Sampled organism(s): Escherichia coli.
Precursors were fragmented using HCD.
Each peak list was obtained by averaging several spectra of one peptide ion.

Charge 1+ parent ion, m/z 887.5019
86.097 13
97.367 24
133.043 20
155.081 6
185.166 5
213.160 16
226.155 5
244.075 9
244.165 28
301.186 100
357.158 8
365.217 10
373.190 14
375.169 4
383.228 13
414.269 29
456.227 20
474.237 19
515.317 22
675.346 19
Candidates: {"IVC(cam)TIGPK": "99%"}
PTMs: carbamidomethylation on C3
Backbone bonds with an ion: 5 of 7
Protein match: Pyruvate kinase I (pykF, P0AD61)
Protein positions: 6-13
Residues the ladder does not order: I1-V2, P7-K8
Marked peaks: 86.097 -> imm(L/I); 133.043 -> imm(C(cam)); 155.081 -> int GP; 185.166 -> a2; 213.160 -> b2; 226.155 -> y2-H2O; 244.165 -> y2; 301.186 -> y3; 357.158 -> int C(cam)TI-H2O; 373.190 -> b3; 375.169 -> int C(cam)TI; 414.269 -> y4; 456.227 -> b4-H2O; 474.237 -> b4; 515.317 -> y5; 675.346 -> y6